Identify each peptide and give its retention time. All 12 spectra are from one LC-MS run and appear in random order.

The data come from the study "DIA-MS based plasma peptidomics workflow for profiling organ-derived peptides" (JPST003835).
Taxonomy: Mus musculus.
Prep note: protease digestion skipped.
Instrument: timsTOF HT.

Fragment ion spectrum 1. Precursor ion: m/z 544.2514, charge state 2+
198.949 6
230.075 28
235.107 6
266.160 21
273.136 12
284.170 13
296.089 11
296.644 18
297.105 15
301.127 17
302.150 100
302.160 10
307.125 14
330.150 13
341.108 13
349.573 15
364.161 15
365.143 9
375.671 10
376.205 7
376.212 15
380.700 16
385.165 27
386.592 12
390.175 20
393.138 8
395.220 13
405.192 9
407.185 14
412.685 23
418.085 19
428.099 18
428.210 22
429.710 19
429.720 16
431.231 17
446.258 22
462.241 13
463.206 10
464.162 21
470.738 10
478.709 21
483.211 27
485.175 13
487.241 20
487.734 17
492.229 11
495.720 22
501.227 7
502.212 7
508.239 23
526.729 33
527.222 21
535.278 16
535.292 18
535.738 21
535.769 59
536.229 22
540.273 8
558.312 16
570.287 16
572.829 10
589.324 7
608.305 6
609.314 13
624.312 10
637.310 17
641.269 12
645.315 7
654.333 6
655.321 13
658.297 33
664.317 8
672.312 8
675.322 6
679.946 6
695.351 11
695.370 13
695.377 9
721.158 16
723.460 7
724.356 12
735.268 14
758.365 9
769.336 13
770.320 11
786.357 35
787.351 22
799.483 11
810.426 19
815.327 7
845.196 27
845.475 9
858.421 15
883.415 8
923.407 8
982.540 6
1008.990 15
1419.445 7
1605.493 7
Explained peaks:
b2: 230.075
y2: 302.150
a3: 365.143
b6-NH3²⁺: 385.165
b3: 393.138
y6²⁺: 429.720
y7-NH3²⁺: 478.709
p-NH3²⁺: 535.738
y4: 558.312
b5-NH3: 641.269
b5: 658.297
y5: 695.370
a6: 758.365
b6-NH3: 769.336
b6: 786.357
y6: 858.421
b7: 883.415
Candidates: {"NDYHKQPW": "high, 99%"}
Elution time: 9.8 minutes

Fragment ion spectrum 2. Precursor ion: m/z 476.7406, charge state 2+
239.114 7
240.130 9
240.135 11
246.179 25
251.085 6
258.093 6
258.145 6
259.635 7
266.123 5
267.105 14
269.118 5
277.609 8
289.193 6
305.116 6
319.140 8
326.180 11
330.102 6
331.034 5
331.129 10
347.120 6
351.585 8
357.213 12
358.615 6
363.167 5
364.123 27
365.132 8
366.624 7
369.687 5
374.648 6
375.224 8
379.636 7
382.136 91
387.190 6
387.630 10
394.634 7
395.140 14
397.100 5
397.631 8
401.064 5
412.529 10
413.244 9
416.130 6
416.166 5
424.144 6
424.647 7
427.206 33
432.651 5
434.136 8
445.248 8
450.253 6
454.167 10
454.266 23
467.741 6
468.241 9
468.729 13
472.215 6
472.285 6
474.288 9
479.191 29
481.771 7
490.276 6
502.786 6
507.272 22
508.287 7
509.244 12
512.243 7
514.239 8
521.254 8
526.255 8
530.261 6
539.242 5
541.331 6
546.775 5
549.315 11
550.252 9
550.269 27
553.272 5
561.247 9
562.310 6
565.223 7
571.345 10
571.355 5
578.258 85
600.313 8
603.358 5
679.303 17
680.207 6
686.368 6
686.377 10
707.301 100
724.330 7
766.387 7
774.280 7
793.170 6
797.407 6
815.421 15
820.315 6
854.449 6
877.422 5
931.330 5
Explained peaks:
a2: 239.114
y2: 246.179
b2: 267.105
y3-H2O: 357.213
b3-H2O: 364.123
y3: 375.224
b3: 382.136
internal PVEK: 454.266
p-H2O²⁺: 467.741
y4: 474.288
b4: 479.191
y5: 571.345
b5: 578.258
a6: 679.303
y6: 686.368
b6: 707.301
y7-H2O: 797.407
y7: 815.421
Candidates: {"HEDPVEKV": "high, 99%"}
Elution time: 7.6 minutes

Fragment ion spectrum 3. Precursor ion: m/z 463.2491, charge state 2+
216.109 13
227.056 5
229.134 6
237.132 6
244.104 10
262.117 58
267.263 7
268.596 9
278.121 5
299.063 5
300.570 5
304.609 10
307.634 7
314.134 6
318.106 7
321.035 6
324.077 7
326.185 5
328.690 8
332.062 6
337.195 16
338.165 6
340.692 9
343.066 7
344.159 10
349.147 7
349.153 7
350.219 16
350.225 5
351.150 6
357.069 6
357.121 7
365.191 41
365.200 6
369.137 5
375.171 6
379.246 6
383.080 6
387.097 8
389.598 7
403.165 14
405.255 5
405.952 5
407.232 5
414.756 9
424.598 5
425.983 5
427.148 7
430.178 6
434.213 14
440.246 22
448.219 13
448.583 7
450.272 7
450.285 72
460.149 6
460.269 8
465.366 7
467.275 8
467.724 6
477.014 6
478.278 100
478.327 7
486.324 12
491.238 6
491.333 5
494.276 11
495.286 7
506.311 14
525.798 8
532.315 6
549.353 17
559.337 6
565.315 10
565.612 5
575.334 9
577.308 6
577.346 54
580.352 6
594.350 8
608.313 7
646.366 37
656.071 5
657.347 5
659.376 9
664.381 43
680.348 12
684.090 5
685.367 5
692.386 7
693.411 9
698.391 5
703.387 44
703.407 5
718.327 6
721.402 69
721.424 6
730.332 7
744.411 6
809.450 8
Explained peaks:
y2: 262.117
y3: 349.153
internal VHL: 350.219
b4: 365.191
y4: 448.219
a5: 450.285
b5-H2O: 460.269
b5: 478.278
a6: 549.353
b6-H2O: 559.337
b6: 577.346
b7-H2O: 646.366
b7: 664.381
y6-H2O: 680.348
b8-H2O: 703.387
b8: 721.402
Candidates: {"AGVHLVSGW": "high, 99%"}
Elution time: 28.1 minutes

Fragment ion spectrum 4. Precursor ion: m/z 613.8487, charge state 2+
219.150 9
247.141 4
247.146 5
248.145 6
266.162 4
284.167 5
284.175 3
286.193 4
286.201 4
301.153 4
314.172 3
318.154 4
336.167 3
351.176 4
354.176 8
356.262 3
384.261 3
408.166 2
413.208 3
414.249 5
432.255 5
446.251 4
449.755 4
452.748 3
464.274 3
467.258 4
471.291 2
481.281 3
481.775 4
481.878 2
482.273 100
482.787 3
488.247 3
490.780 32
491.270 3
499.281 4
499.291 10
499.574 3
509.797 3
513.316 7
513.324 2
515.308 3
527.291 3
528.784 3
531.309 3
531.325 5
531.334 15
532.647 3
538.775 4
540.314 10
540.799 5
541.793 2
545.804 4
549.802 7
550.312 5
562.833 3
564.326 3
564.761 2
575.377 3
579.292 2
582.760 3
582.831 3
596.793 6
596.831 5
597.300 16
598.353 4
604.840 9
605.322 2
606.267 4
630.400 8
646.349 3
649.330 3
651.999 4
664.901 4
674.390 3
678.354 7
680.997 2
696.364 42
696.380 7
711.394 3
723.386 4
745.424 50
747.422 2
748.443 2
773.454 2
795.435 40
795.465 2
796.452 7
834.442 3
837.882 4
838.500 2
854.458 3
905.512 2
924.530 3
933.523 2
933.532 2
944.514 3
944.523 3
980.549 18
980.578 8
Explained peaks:
a2: 219.150
b2: 247.146
y2-H2O: 266.162
y2: 284.175
internal VVD: 314.172
internal PTH-H2O: 318.154
internal PTH: 336.167
internal VGKV: 384.261
b4-H2O: 414.249
b4: 432.255
y9-H2O²⁺: 481.775
y4: 482.273
y9²⁺: 490.780
b5-H2O: 513.316
y10-H2O²⁺: 531.309
b5: 531.325
y10²⁺: 540.314
b10²⁺: 540.799
y5-H2O: 579.292
y5: 597.300
p-H2O²⁺: 604.840
b6: 630.400
y6-H2O: 678.354
y6: 696.364
b7: 745.424
y7: 795.435
y8-H2O: 905.512
y9: 980.549
Candidates: {"FVGKVVDPTHK": "high, 99%"}
Elution time: 10.4 minutes

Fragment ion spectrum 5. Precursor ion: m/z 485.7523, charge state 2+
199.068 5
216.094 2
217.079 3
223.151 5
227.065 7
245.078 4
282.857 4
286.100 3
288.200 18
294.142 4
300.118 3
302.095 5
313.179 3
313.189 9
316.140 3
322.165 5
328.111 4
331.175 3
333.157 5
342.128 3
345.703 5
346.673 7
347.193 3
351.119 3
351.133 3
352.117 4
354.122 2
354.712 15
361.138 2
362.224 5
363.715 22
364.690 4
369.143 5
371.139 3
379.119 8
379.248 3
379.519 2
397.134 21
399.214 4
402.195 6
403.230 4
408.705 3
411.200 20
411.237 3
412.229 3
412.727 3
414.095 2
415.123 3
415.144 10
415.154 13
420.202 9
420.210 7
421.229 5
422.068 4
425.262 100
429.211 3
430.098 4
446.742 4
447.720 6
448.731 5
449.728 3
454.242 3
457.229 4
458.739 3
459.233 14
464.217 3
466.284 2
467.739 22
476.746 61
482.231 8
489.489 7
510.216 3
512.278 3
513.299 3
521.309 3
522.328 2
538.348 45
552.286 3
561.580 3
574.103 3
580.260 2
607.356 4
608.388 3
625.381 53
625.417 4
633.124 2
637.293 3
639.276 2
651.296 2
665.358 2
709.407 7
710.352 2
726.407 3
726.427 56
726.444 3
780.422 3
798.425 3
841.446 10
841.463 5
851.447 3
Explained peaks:
a2: 217.079
b2-H2O: 227.065
b2: 245.078
y2: 288.200
y5²⁺: 313.189
b3-H2O: 328.111
y6-H2O²⁺: 354.712
y6²⁺: 363.715
b7-H2O²⁺: 411.200
y7-H2O²⁺: 412.229
b4-H2O: 415.144
b7²⁺: 420.202
y7²⁺: 421.229
y3: 425.262
p-H2O²⁺: 476.746
y4-NH3: 521.309
y4: 538.348
y5-H2O: 607.356
y5: 625.381
y6-NH3: 709.407
y6: 726.427
y7: 841.446
Candidates: {"EDTSIHRL": "high, 99%"}
Elution time: 9.0 minutes

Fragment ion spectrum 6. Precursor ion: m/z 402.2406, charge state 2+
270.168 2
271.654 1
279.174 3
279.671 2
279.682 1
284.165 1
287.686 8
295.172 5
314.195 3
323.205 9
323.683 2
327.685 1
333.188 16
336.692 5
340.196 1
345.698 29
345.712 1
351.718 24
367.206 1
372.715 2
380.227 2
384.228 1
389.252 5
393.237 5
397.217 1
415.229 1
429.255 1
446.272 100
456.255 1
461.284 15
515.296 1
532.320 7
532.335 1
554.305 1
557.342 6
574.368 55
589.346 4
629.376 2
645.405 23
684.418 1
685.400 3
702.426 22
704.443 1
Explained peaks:
y5-NH3²⁺: 279.174
y5²⁺: 287.686
y6²⁺: 323.205
b7-H2O²⁺: 327.685
b7²⁺: 336.692
b4-H2O: 340.196
y7²⁺: 351.718
y3: 389.252
p-H2O²⁺: 393.237
b5-H2O: 397.217
b5: 415.229
y4: 446.272
y5-NH3: 557.342
y5: 574.368
y6: 645.405
y7-H2O: 684.418
y7-NH3: 685.400
y7: 702.426
Candidates: {"TGAKGTRL": "high, 99%"}
Elution time: 5.0 minutes

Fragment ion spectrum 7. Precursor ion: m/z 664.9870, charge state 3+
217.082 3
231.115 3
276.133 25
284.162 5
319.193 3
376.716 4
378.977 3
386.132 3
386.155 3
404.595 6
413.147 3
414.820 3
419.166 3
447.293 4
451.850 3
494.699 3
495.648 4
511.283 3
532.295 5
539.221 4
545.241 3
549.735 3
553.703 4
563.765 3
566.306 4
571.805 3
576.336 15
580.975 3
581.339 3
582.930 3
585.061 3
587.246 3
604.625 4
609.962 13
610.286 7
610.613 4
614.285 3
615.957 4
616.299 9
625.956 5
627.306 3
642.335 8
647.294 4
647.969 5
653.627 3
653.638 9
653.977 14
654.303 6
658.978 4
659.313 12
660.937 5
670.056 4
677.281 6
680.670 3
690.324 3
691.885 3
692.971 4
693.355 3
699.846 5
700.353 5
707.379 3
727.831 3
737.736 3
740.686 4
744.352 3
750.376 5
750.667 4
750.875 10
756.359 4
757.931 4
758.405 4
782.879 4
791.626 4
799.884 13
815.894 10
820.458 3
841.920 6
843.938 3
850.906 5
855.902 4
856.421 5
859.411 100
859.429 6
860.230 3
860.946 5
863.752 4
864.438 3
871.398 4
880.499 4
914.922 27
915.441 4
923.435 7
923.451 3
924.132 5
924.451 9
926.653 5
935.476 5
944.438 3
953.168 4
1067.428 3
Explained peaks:
internal TD: 217.082
b2: 276.133
y3: 319.193
y4: 447.293
y9²⁺: 532.295
y5: 576.336
b10²⁺: 587.246
y16³⁺: 615.957
y11²⁺: 642.335
p-H2O³⁺: 658.978
p-NH3³⁺: 659.313
y12²⁺: 699.846
y12²⁺ iso1: 700.353
y6: 707.379
y13²⁺: 750.376
y14²⁺: 815.894
y7: 820.458
y15-NH3²⁺: 850.906
y15²⁺: 859.411
y16-NH3²⁺: 914.922
y16²⁺: 923.435
y8: 935.476
Candidates: {"FQSMTDYGKDLMEKAKT": "high, 99%"}
Elution time: 26.1 minutes

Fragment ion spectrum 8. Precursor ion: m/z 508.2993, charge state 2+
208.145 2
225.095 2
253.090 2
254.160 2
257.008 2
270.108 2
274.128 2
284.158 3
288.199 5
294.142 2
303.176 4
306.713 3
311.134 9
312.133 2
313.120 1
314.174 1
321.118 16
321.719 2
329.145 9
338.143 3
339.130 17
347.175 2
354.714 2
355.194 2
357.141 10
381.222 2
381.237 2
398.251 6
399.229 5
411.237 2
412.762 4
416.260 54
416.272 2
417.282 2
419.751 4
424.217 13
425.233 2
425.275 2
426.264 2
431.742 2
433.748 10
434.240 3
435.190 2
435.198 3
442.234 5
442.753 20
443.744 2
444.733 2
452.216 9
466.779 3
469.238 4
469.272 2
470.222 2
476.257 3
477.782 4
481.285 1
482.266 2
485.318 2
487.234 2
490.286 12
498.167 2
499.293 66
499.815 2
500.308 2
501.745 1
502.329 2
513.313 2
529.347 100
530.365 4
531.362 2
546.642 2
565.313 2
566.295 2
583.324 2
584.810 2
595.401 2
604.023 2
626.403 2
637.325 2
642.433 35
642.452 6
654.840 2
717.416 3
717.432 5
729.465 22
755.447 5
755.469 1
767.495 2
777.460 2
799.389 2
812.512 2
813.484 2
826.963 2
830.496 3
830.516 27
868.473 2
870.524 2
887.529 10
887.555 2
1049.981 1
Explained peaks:
b3-NH3: 270.108
y2: 288.199
y5²⁺: 321.719
b4-NH3: 357.141
y3-H2O: 398.251
y3-NH3: 399.229
y3: 416.260
b8-H2O²⁺: 433.748
b8-NH3²⁺: 434.240
b8²⁺: 442.753
b5-H2O: 469.238
b5-NH3: 470.222
p-H2O²⁺: 499.293
y4: 529.347
y5: 642.433
y6: 729.465
y7-H2O: 812.512
y7-NH3: 813.484
y7: 830.516
y8: 887.529
Candidates: {"QGTSLIQRL": "high, 99%"}
Elution time: 25.2 minutes

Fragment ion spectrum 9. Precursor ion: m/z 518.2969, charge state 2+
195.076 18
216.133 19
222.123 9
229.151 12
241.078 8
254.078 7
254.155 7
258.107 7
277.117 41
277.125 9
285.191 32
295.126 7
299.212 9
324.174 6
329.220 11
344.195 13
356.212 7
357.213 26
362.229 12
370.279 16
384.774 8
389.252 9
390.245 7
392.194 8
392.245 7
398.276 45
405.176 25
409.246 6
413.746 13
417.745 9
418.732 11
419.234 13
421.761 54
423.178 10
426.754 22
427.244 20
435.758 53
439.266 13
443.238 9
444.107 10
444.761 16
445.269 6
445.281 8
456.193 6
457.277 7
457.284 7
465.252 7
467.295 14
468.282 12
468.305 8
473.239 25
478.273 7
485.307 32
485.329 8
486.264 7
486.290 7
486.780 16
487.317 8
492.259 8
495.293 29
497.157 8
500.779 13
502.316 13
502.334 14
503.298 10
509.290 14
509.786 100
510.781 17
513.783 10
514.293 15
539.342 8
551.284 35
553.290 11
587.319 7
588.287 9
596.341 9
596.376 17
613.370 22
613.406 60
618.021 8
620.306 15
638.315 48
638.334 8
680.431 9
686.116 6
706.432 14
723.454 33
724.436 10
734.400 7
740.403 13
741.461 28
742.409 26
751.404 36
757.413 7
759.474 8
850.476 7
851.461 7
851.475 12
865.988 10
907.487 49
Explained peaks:
internal SK: 216.133
internal QE: 258.107
y2-H2O: 277.117
b3: 285.191
y2: 295.126
internal LSK: 329.220
internal SKQ: 344.195
internal GVLS: 357.213
b7-H2O²⁺: 362.229
a4: 370.279
b4: 398.276
y3-H2O: 405.176
b8-H2O²⁺: 426.754
b8-NH3²⁺: 427.244
b8²⁺: 435.758
internal LSKQ: 457.277
b5-H2O: 467.295
b5-NH3: 468.282
internal SKQE: 473.239
b5: 485.307
p-H2O²⁺: 509.290
p-NH3²⁺: 509.786
y4: 551.284
b6-NH3: 596.376
b6: 613.406
y5-H2O: 620.306
y5: 638.315
b7-H2O: 723.454
b7-NH3: 724.436
b7: 741.461
y6: 751.404
y7: 850.476
y8: 907.487
Candidates: {"KGVLSKQEF": "high, 99%"}
Elution time: 12.2 minutes

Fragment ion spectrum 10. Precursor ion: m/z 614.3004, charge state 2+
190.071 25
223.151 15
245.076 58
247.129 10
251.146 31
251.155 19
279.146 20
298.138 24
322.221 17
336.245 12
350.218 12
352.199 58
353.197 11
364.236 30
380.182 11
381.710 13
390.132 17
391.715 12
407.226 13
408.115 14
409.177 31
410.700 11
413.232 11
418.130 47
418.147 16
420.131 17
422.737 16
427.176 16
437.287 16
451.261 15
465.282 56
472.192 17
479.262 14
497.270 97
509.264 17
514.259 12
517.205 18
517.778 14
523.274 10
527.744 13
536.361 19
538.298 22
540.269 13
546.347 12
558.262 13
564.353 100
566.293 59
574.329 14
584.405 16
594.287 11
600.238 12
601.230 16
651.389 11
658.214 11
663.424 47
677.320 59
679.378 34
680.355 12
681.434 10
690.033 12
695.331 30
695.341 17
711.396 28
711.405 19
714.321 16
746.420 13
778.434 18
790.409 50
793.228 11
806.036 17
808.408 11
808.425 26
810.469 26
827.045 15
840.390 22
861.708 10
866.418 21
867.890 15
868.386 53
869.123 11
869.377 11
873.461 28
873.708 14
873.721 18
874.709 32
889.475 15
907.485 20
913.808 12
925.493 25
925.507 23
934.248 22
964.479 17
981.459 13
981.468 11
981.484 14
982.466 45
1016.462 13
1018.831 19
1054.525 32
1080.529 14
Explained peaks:
y2: 247.129
a3: 390.132
b3: 418.130
y4-H2O: 479.262
y4: 497.270
b4: 517.205
b5-H2O: 600.238
y6: 711.405
y7: 810.469
a7: 840.390
b7: 868.386
y8-H2O: 907.485
y8: 925.493
b8: 981.468
y9: 1054.525
b9: 1080.529
Candidates: {"[Acetyl]-MEDVTLHIVE": "high, 99%"}
Elution time: 42.2 minutes

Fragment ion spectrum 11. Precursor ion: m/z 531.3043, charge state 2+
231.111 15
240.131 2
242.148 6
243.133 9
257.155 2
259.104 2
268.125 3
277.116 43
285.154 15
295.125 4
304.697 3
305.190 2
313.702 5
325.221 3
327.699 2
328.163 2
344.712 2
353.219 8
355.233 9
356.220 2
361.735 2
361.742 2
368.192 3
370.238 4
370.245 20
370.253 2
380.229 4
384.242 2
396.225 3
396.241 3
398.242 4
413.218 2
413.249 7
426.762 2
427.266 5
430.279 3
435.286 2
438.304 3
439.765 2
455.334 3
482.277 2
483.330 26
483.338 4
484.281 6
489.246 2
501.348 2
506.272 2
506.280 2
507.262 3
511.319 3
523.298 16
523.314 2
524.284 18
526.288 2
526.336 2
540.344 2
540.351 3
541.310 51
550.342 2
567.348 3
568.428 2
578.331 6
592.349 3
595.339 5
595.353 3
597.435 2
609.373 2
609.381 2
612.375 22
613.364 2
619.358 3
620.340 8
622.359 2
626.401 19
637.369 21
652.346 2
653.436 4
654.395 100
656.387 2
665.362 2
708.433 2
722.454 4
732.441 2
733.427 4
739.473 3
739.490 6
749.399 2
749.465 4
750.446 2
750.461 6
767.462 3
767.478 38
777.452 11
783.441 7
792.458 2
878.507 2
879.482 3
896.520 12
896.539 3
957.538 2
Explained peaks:
internal QL: 242.148
internal LE: 243.133
b3-NH3: 268.125
y2-H2O: 277.116
b3: 285.154
y2: 295.125
b6²⁺: 327.699
internal QLL: 355.233
internal LLE: 356.220
internal IKQ: 370.245
y6-H2O²⁺: 380.229
b7²⁺: 384.242
b4-NH3: 396.225
b4: 413.249
internal GIKQ: 427.266
b8-H2O²⁺: 439.765
internal IKQL: 483.330
b5-H2O: 523.298
b5-NH3: 524.284
b5: 541.310
a6: 626.401
b6-NH3: 637.369
b6: 654.395
b7-H2O: 749.465
b7-NH3: 750.446
b7: 767.478
y6: 777.452
b8-H2O: 878.507
b8-NH3: 879.482
b8: 896.520
Candidates: {"NGIKQLLEF": "high, 99%"}
Elution time: 37.0 minutes

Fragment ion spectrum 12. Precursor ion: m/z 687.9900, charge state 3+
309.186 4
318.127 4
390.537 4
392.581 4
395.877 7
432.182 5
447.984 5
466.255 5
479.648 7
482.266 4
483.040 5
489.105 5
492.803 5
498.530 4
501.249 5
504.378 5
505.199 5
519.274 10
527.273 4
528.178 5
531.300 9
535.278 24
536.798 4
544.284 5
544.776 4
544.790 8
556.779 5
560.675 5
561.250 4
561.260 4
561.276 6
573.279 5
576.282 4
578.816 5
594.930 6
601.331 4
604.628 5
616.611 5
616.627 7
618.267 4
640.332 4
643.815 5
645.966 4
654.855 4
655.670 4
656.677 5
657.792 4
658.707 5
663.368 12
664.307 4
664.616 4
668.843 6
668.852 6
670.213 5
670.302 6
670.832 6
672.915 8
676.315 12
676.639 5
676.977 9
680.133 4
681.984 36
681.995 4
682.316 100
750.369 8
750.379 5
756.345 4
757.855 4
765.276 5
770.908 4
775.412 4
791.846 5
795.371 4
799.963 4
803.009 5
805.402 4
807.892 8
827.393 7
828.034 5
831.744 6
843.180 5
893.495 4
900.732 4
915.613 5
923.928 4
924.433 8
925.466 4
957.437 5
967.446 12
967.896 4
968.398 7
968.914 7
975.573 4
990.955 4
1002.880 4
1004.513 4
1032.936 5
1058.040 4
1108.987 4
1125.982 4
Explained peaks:
y3-H2O: 318.127
b9-NH3²⁺: 505.199
y5: 535.278
b10-H2O²⁺: 561.250
y10²⁺: 576.282
y11²⁺: 640.332
y6: 663.368
y12²⁺: 668.843
p-H2O³⁺: 681.984
p-NH3³⁺: 682.316
y13²⁺: 750.379
b7-H2O: 765.276
y14²⁺: 807.892
y16²⁺: 923.928
y16²⁺ iso1: 924.433
y17²⁺: 967.446
Candidates: {"QSMTDYGKDLMEKAKTSE": "high, 99%"}
Elution time: 23.8 minutes